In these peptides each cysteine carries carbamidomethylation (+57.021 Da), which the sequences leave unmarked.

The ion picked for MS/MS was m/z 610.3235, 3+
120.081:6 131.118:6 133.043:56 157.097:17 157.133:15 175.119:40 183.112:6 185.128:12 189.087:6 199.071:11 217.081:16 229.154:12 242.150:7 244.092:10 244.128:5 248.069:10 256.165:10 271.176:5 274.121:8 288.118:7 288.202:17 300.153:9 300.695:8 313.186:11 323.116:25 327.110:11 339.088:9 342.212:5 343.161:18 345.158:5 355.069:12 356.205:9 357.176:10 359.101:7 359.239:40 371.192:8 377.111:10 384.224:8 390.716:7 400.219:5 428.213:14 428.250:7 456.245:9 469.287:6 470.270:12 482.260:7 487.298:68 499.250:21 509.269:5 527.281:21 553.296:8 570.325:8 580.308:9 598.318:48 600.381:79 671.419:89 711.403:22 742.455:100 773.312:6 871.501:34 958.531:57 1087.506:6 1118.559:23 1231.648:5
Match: VGADLAALCSEAALQAIR
Certainty: 0.99
Calculated monoisotopic mass: 1827.9513 Da | Precursor mass error: -1.4 ppm | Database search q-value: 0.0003 | Observed mass: 1827.949 Da | Specificity: one end was not made by the enzyme
Peak labels:
mz,ion
742.455,y7
671.419,y6
600.381,y5
487.298,y4
958.531,y9
133.043,immonium C(cam)
598.318,b7
359.239,y3
175.119,y1
871.501,y8
1118.559,y10
711.403,b8
527.281,b6
343.161,b4
157.097,b2
288.202,y2
217.081,internal-SE
157.133,internal-LA-CO
470.270,y4-NH3
185.128,internal-LA
313.186,internal-ALQ
199.071,internal-SE-H2O
377.111,internal-CSE
256.165,internal-LAA
244.092,internal-GAD
357.176,internal-GADL
248.069,internal-CS
580.308,b7-H2O
300.153,internal-ADL
456.245,b5
274.121,internal-LC
371.192,internal-ADLA
300.695,y5^2+
570.325,a7
384.224,internal-AALQ
359.101,internal-CSE-H2O
428.250,a5
288.118,internal-SEA
242.150,internal-LQ
1087.506,b11
189.087,internal-SE-CO
469.287,y4-H2O
345.158,internal-ALC
271.176,y2-NH3
1231.648,y11
342.212,y3-NH3
509.269,b6-H2O

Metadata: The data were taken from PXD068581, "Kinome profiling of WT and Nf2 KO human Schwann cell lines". Source organism: Homo sapiens. Conditions of this sample: strain: hTERT ipn02.3 2lambda Schwann cell line; material: cultured Schwann cells; genotype: NF2 knockout; clone: NF2 knockout clone 3; medium: DMEM with 10% fetal bovine serum; extract: multiplexed kinase inhibitor bead (MIB) enrichment. Digestion: trypsin. The fragmentation method was HCD, and the measurements were made on Q Exactive HF.